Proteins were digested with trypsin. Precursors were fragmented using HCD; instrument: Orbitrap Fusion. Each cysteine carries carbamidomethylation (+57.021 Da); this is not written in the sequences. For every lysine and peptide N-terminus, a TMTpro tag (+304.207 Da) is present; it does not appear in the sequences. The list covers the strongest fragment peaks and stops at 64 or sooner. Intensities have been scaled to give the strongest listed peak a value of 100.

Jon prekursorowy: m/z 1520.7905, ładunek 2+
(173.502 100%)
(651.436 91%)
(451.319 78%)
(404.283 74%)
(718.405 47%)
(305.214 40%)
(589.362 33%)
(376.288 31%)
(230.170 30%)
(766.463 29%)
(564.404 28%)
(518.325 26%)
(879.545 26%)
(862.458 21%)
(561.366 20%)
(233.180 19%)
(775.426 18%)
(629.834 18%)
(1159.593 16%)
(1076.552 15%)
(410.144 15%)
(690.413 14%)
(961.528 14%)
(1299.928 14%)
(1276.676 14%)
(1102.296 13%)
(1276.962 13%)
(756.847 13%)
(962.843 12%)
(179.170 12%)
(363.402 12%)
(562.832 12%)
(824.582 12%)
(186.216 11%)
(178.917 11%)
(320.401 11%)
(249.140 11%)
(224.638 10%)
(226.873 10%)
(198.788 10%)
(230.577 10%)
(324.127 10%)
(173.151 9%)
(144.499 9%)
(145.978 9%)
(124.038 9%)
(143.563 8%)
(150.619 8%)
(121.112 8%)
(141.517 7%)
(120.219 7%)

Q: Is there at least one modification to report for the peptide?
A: Negative.

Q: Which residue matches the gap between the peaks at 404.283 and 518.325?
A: Difference 114.042, in line with asparagine (N) (residue mass 114.043).

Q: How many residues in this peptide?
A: Residue count: 22.

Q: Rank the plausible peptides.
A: VNAEGSVDTVFSQVCTYLDSLK
Confidence in the match: 99%

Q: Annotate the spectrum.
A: y3 (651.436) | y1 (451.319) | b1 (404.283) | b4 (718.405) | whole tag (305.214) | b3 (589.362) | a1 (376.288) | y4 (766.463) | y2 (564.404) | b2 (518.325) | y5 (879.545) | b6 (862.458) | a3 (561.366) | b5 (775.426) | b9-H2O (1159.593) | b8 (1076.552) | a4 (690.413) | b7 (961.528) | b10 (1276.676)

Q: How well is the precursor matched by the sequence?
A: From the calculated m/z, 1520.7933, an error of -1.8 ppm follows.

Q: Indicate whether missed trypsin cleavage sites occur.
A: Count: 0.

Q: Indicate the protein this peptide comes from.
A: Adenylate kinase isoenzyme 1 (Ak1, P39069), residues 173 to 194; the same sequence is also encoded elsewhere (other genes: 1).